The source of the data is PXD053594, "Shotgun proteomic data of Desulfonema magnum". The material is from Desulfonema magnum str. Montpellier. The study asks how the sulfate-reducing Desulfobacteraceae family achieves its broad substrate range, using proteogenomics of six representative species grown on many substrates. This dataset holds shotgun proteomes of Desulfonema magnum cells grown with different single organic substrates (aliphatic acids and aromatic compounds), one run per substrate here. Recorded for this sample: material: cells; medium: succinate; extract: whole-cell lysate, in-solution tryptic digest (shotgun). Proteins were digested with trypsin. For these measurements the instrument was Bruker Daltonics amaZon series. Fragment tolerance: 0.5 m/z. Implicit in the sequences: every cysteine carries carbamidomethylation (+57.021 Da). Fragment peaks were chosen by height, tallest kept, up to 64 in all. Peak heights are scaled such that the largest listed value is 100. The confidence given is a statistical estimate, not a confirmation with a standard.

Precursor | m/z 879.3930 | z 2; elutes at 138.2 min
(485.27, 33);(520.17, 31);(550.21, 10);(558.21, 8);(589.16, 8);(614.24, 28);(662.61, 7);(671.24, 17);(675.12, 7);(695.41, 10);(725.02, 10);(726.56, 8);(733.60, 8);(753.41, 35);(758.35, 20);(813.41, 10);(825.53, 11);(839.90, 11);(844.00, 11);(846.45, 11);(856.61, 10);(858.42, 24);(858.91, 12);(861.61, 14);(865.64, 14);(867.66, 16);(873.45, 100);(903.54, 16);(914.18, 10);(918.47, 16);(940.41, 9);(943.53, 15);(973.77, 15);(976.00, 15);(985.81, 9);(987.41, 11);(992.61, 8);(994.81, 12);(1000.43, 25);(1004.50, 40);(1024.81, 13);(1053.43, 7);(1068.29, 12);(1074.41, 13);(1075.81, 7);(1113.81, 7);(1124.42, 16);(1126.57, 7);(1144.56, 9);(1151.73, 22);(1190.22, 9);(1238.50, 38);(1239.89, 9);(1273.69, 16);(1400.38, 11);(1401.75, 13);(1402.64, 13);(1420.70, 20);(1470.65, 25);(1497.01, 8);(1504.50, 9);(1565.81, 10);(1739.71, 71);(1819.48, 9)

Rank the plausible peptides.
AGDLYSFMDSGEFYR, probability 99%

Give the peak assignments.
  485.27 y3
  614.24 y4
  671.24 y5
  758.35 y6
  873.45 y7
  1004.50 y8
  1151.73 y9
  1238.50 y10
  1401.75 y11
  844.00 y14++
  520.17 b5
  1000.43 b9
  1144.56 b11
  1273.69 b12
  1420.70 b13
  987.41 y8-NH3
  589.16 b6-H2O
  1126.57 b11-H2O
  1402.64 b13-H2O

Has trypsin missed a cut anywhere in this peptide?
No, none.

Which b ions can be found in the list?
b5, b9, b11, b12 and b13.

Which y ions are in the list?
y3, y4, y5, y6, y7, y8, y9, y10, y11 and y14.